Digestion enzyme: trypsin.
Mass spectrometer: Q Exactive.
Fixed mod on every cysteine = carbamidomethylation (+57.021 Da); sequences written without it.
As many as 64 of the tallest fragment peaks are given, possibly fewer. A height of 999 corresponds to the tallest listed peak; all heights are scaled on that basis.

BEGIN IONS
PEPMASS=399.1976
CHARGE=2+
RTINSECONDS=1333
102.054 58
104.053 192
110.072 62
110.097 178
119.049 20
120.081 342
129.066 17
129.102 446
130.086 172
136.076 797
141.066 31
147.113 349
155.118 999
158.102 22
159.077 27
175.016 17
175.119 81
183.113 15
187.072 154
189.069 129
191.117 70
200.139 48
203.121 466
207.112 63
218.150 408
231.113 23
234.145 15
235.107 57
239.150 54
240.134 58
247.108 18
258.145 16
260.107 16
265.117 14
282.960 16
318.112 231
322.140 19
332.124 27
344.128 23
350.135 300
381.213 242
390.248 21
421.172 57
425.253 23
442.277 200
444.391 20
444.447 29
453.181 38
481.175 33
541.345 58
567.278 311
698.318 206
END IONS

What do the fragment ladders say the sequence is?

The 2+ precursor ion, m/z 399.1976, has neutral mass 796.381 Da.

We read the y series from the C-terminus, starting from water plus a proton (19.018):
y1 147.113: +128.095 = K
y2 218.150: +71.037 = A
y3 381.213: +163.063 = Y
y(n) 567.278: +186.065 = maybe W, or A + D, or E + G; order not shown
y(n) 698.318: +131.040 = M
Subtract the last y ion from the whole peptide (MH+): 99.07 = V

These steps get as far as VM<186.065>YAK, leaving the gaps open.

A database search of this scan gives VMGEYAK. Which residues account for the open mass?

186.065 = GE (calculated 186.064)
Peptide mass: 796.379 Da (calculated).

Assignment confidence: 0.98
Ion assignments: 102.054 imm(E), 104.053 imm(M), 129.102 y1-H2O+, 130.086 y1-NH3+, 136.076 imm(Y), 147.113 y1+, 159.077 internal GE-CO, 187.072 internal GE, 189.069 internal MG, 200.139 y2-H2O+, 203.121 a2+, 207.112 internal YA-CO, 218.150 y2+, 231.113 b2+, 235.107 internal YA, 318.112 internal MGE, 332.124 internal GEY-H2O, 350.135 internal GEY, 381.213 y3+, 421.172 internal GEYA, 481.175 internal MGEY, 567.278 y5+, 698.318 y6+